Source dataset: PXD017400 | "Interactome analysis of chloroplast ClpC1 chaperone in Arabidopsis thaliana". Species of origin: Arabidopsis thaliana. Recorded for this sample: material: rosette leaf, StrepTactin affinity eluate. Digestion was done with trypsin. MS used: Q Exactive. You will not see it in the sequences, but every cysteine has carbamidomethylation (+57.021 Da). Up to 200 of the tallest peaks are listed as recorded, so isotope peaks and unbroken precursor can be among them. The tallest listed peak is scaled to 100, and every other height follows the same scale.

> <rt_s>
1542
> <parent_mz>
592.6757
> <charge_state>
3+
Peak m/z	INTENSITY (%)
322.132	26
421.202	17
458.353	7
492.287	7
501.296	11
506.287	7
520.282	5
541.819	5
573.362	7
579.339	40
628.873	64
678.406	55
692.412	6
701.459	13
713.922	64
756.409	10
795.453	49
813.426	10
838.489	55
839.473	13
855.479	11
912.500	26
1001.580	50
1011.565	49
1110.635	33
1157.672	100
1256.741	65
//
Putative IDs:
1. VSYAVVGVYHKDLVVK, probability 0.99
Mods: none; Theoretical neutral mass: 1774.9982 Da; Cleavages seen: 8 of 15; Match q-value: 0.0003; Observed mass: 1775.005 Da; Stretches of unproven order: V1-S2, G7-V8, Y9-H10, D12-K16
Ion assignments: 1157.672 y10, 1256.741 y11, 713.922 y13²⁺, 628.873 y11²⁺, 678.406 y12²⁺, 1001.580 y8, 795.453 y14²⁺, 579.339 y10²⁺, 701.459 y6, 501.296 y8²⁺, 492.287 y8-H2O²⁺, 573.362 y5, 541.819 y9-H2O²⁺, 520.282 b5